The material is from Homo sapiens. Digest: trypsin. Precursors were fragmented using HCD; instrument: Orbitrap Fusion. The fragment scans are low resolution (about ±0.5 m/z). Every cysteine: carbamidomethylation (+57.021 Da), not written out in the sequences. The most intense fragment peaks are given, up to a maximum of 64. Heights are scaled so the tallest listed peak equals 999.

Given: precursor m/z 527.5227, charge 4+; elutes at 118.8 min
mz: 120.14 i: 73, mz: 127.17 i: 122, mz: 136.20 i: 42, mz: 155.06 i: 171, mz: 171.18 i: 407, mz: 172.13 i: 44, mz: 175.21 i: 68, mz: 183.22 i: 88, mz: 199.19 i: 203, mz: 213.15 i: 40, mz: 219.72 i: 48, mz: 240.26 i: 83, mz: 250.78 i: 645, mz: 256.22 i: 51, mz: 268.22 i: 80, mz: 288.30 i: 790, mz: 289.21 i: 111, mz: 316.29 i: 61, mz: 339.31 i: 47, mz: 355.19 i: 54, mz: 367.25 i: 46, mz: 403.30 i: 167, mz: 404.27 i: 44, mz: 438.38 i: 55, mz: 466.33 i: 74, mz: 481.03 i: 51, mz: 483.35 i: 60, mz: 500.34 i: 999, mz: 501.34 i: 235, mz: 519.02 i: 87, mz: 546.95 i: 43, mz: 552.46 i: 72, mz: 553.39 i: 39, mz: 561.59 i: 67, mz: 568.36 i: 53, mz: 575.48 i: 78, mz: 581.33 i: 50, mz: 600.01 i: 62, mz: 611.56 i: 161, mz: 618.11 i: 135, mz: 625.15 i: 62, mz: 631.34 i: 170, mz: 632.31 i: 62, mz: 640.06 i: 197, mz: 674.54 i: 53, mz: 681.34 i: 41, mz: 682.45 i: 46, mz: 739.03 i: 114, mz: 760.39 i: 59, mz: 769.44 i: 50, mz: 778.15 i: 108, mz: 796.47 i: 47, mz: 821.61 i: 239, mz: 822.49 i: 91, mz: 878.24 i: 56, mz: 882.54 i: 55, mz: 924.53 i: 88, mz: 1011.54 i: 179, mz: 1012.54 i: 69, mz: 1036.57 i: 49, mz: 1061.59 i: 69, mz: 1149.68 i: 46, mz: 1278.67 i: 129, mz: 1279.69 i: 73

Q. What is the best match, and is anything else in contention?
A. VVGPISGADLHGMLEMPDLR (confidence 99%)

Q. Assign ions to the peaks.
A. 171.18 -> a2; 175.21 -> y1; 199.19 -> b2; 250.78 -> y4²⁺; 256.22 -> b3; 288.30 -> y2; 316.29 -> y5²⁺; 403.30 -> y3; 404.27 -> y3 iso1; 466.33 -> b5; 483.35 -> y4-NH3; 500.34 -> y4; 501.34 -> y4 iso1; 519.02 -> y14³⁺; 552.46 -> b12²⁺; 553.39 -> b6; 600.01 -> y10²⁺; 618.11 -> b13²⁺ or y17³⁺; 631.34 -> y5; 632.31 -> y5 iso1; 674.54 -> b14²⁺; 681.34 -> b8; 739.03 -> b15²⁺; 760.39 -> y6; 778.15 -> y14²⁺; 796.47 -> b9; 821.61 -> y15²⁺; 878.24 -> y16²⁺; 1061.59 -> y9

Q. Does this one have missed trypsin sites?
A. None were missed.